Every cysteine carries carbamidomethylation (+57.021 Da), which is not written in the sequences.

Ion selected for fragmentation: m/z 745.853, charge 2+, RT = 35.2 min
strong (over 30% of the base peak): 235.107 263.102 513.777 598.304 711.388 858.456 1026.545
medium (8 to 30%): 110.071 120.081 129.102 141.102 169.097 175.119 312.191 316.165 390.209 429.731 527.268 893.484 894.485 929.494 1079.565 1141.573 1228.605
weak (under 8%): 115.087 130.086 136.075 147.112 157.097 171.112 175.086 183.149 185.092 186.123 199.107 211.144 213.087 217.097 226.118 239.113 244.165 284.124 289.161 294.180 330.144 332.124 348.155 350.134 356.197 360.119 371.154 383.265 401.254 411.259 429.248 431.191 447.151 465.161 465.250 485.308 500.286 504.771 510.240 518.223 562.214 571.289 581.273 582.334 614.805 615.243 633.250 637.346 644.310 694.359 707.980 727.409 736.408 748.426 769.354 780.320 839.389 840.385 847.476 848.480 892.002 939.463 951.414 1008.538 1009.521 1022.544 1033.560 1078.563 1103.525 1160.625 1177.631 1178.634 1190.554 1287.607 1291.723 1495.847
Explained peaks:
mz,ion
175.12,y1
289.16,y2
390.21,y3
527.27,y4
598.30,y5
711.39,y6
356.20,y6++
858.46,y7
429.73,y7++
929.49,y8
465.25,y8++
1026.55,y9
513.78,y9++
1141.57,y10
571.29,y10++
1228.61,y11
614.81,y11++
263.10,b2
350.13,b3
465.16,b4
562.21,b5
633.25,b6
780.32,b7
510.24,y4-NH3
581.27,y5-NH3
694.36,y6-NH3
1008.54,y9-H2O
1009.52,y9-NH3
504.77,y9-H2O++
332.12,b3-H2O
447.15,b4-H2O
615.24,b6-H2O
235.11,a2
141.10,internal-PA-CO
169.10,internal-PA
185.09,internal-DP-CO
213.09,internal-DP
239.11,internal-HT
284.12,internal-DPA
316.17,internal-PAF
371.15,internal-SDPA
429.25,internal-PAFL
431.19,internal-DPAF
500.29,internal-PAFLA
637.35,internal-PAFLAH
110.07,immonium H
120.08,immonium F
Candidates:
1. DFSDPAFLAHTNR, very high
Molecular formula: C66H95N19O21 | Termini: one end was not made by the enzyme

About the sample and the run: Protein cleavage by trypsin. Instrument | Q Exactive HF-X.